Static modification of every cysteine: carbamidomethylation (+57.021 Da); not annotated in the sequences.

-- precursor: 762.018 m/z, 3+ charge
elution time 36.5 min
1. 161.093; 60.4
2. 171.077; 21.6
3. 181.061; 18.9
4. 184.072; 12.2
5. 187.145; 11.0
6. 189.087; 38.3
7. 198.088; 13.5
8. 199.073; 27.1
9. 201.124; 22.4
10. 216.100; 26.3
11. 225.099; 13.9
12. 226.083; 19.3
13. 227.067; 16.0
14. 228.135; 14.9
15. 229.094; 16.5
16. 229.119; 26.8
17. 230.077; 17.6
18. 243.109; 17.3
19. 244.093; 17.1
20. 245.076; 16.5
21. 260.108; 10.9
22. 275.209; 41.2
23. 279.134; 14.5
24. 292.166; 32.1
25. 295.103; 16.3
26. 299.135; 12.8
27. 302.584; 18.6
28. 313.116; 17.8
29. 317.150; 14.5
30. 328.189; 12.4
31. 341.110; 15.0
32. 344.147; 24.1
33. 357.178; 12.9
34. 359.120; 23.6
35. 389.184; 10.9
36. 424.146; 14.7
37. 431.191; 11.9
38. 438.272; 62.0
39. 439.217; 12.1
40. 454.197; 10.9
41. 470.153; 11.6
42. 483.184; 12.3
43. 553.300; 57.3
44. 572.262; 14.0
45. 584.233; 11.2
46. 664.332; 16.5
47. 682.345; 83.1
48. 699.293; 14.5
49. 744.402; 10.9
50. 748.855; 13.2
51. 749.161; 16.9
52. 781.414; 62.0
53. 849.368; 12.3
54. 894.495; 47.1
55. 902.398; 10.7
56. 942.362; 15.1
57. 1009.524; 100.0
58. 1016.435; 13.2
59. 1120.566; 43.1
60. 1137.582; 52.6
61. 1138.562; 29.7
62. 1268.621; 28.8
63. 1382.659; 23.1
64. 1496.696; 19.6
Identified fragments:
ion	m/z
a2	161.093
b2-H2O	171.077
b2	189.087
int(SQ-H2O)	198.088
int(DL-CO)	201.124
int(SQ)	216.100
int(S[Formyl]E-H2O)	227.067
int(LN)	228.135
int(NN)	229.094
int(DL)	229.119
int(NS[Formyl])	230.077
int(QN)	243.109
int(QD)	244.093
int(S[Formyl]E)	245.076
int(MQ)	260.108
y2	275.209
int(YK)	292.166
b3-H2O	299.135
b3	317.150
int(DLV)	328.189
int(NS[Formyl]E-H2O)	341.110
int(VED)	344.147
int(ELN)	357.178
int(NS[Formyl]E)	359.120
b4	431.191
y3	438.272
y4	553.300
y5-H2O	664.332
y5	682.345
y12(2+)	748.855
y6	781.414
y7	894.495
b8	902.398
y8	1009.524
b9	1016.435
y9-NH3	1120.566
y9	1137.582
y10	1268.621
y11	1382.659
y12	1496.696
Hits:
* TSQNS[Formyl]ELNNMQDLVEDYKK | very likely
Modified residues: formylation on S5
Elemental formula: C94H150N26O38S
Share of listed intensity explained: 76%
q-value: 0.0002
Protein match: Keratin, type II cytoskeletal 2 epidermal (KRT2, P35908)
Protein's organism: Homo sapiens
Residues the ladder does not order: T1-S2, S5-L7

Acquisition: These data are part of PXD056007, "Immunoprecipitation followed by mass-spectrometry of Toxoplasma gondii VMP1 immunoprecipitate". The biological source of the sample is Toxoplasma gondii RH. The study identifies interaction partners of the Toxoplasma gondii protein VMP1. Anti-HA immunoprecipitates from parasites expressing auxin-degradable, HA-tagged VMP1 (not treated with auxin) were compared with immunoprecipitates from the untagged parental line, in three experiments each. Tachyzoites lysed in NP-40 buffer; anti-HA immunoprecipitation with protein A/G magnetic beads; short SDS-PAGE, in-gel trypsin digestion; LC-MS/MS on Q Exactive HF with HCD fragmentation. Digestion protease: trypsin. Fragmentation: HCD; instrument: Q Exactive HF.